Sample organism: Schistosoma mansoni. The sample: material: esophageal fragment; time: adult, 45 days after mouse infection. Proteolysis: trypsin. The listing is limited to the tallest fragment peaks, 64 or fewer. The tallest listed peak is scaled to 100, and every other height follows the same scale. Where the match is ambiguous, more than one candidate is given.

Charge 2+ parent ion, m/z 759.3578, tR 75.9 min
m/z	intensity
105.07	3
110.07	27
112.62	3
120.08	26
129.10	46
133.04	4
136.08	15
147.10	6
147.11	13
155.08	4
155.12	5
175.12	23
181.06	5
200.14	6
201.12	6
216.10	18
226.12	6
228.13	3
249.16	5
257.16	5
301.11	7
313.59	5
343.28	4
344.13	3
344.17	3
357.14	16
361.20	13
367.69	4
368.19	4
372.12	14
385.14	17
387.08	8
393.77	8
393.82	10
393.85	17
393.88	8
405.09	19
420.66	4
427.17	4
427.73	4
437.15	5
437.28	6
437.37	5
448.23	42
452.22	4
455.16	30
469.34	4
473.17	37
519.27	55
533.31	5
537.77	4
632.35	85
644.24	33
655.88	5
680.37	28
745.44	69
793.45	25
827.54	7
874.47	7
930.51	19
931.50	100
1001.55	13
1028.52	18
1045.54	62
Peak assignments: 175.12 [y1 +R], 361.20 [y2 +W], 448.23 [y3 +S], 519.27 [y4 +A], 632.35 [y5 +L], 745.44 [y6 +I], 874.47 [y7 +E], 931.50 [y8 +G], 1045.54 [y9 +N], 372.12 [b3 +C[+39.9949]DL], 473.17 [b4 +T], 644.24 [b6 +NG], 344.17 [y2-NH3], 1028.52 [y9-NH3], 455.16 [b4-H2O], 344.13 [a3], 216.10 [internal-TN], 301.11 [internal-NGE]
What it could be: {"C[+39.9949]DLTNGEILASWR": "fair"}
Precursor neutral mass: 1516.701 Da